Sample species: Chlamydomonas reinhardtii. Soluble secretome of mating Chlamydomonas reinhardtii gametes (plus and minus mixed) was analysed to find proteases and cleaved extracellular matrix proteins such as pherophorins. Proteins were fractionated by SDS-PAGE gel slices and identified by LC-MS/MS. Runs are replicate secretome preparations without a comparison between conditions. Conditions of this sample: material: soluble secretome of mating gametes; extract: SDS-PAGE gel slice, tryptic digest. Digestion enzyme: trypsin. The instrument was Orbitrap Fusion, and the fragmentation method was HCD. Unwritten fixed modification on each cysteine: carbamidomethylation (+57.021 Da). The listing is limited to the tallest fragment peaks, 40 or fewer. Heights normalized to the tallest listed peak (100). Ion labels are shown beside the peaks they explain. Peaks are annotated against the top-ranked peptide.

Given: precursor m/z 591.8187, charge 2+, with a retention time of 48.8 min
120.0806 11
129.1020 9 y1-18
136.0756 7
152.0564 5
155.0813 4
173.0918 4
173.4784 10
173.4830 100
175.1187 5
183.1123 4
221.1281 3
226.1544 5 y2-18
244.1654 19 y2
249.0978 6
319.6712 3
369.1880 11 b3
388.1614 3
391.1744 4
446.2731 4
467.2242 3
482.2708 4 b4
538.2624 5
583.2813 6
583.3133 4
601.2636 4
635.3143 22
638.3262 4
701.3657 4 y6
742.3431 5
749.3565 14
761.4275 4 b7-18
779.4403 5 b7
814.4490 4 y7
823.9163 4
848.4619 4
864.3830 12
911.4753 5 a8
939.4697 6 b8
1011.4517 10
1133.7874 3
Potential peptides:
1) RPDIPLSCPK (90%)
Modifications: only the fixed ones
Elemental formula: C51H87N15O15S
Explained intensity: 22%
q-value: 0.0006
Protein match: Protein kinase domain-containing protein (CHLRE_08g384900v5, A0A2K3DIA9)
Residues: 257-266
Precursor neutral mass: 1181.623 Da
Residues whose order the peaks leave open: R1-D3, P5-S7, P9-K10
Further peaks fit a co-eluting peptide: ATFDNPAYER [z=2] - b2 173.0918, y1 175.1187, y3 467.2242, y4 538.2624, y5 635.3143, y6 749.3565, y7 864.3830, y8 1011.4517